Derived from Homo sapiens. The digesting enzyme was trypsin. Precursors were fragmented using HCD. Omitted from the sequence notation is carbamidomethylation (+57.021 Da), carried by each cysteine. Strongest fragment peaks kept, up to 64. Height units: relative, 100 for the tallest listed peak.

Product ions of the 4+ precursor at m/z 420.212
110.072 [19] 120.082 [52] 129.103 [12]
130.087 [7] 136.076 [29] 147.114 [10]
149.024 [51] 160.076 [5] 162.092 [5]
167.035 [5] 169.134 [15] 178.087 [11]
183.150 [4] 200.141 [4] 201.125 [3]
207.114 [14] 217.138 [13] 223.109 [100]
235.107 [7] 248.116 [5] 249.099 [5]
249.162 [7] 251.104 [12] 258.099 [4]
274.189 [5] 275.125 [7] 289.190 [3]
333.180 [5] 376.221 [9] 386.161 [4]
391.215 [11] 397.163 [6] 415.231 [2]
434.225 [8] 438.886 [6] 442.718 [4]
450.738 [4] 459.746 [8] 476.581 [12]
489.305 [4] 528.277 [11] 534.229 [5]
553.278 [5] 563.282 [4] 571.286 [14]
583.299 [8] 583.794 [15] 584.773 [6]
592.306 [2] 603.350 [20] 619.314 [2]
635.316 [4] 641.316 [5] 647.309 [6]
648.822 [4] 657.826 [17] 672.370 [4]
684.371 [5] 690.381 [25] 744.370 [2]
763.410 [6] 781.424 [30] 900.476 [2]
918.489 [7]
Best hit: SYLMQHHPIHTGEK
Conf.: confident, 99%
Elemental formula: C74H112N22O21S
Bond coverage: 11 of 13
Protein: Zinc finger protein 550 (ZNF550, Q7Z398)
Position in protein: 272-285
Residues whose order the peaks leave open: S1-Y2, G12-E13
Peak labels: y1+ = 147.114 | y3+ = 333.180 | y4+ = 434.225 | y5+ = 571.286 | y6+ = 684.371 | y7+ = 781.424 | y7++ = 391.215 | y8+ = 918.489 | y8++ = 459.746 | y9++ = 528.277 | y10++ = 592.306 | y11++ = 657.826 | y11+++ = 438.886 | y12+++ = 476.581 | b2+ = 251.104 | y1-H2O+ = 129.103 | y1-NH3+ = 130.087 | y5-H2O+ = 553.278 | y7-H2O+ = 763.410 | y8-H2O+ = 900.476 | y8-H2O++ = 450.738 | y10-H2O++ = 583.299 | y10-NH3++ = 583.794 | y11-H2O++ = 648.822 | a2+ = 223.109 | int(HH) = 275.125 | int(MQHH) = 534.229 | int(PIHTGE) = 635.316 | H immonium = 110.072 | Y immonium = 136.076